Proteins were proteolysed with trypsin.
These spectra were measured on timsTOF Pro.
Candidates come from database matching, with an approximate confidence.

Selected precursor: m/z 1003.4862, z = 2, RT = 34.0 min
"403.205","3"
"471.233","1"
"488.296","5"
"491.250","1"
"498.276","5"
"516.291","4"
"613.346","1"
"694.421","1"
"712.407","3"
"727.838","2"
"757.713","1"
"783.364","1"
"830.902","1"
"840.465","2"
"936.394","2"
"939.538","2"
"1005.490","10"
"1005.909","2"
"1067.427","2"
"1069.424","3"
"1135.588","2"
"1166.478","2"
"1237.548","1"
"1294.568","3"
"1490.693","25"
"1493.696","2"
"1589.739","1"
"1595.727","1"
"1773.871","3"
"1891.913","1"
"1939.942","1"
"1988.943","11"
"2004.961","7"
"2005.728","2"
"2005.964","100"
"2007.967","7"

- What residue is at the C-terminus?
  The residue is lysine (K).

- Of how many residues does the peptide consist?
  Residues: 20.

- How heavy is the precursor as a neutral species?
  2004.958 Da [(m/z − 1.00728) × 2].

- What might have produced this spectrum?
  MTLGLPVGAVMNC[Carbamidomethyl]ADNSGAK
Estimated confidence: 0.99

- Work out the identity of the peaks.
  y9 = 936.394 | y10 = 1067.427 | y11 = 1166.478 | y12 = 1237.548 | y13 = 1294.568 | y15 = 1490.693 | y17²⁺ = 830.902 | y18 = 1773.871 | b4 = 403.205 | b5 = 516.291 | b6 = 613.346 | b7 = 712.407 | b9 = 840.465 | b10 = 939.538 | b5-H2O = 498.276 | a5 = 488.296 | precursor = 2005.964

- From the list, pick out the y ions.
  y9, y10, y11, y12, y13, y15, y17 and y18.

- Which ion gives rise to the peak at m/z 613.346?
  The annotation at m/z 613.346 is b6, which stands for the first 6 residues (MTLGLP), charge 1+.

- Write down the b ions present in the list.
  b4, b5, b6, b7, b9 and b10.

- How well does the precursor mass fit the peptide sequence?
  Error in ppm: +7.3 (calculated m/z 1003.4788).